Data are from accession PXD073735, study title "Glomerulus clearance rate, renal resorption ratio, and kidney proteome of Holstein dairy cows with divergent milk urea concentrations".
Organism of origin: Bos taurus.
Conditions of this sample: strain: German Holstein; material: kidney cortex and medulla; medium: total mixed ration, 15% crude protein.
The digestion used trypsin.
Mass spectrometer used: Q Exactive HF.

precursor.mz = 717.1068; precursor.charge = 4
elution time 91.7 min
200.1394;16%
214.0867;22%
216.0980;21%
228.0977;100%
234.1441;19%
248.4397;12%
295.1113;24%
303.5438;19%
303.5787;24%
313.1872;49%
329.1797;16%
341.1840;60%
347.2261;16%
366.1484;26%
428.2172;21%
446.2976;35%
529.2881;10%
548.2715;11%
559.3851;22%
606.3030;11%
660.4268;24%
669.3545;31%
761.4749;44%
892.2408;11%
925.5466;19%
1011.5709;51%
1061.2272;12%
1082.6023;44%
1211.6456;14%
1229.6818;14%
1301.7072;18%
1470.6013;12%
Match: (ac)-ANLSQLM(ox)ENEVFMAFASYTTIVLSK
Confidence in the match: moderate, 70%
Could also be: (ac)-ANLSQLMENEVFM(ox)AFASYTTIVLSK - very weak, 30%
Fragment ions, assuming the first: 216.0980 (internal SQ), 228.0977 (b2), 234.1441 (y2), 313.1872 (a3), 329.1797 (internal LSQ), 341.1840 (b3), 347.2261 (y3), 428.2172 (b4), 446.2976 (y4), 559.3851 (y5), 660.4268 (y6), 669.3545 (b6), 761.4749 (y7), 1011.5709 (y9), 1082.6023 (y10), 1229.6818 (y11)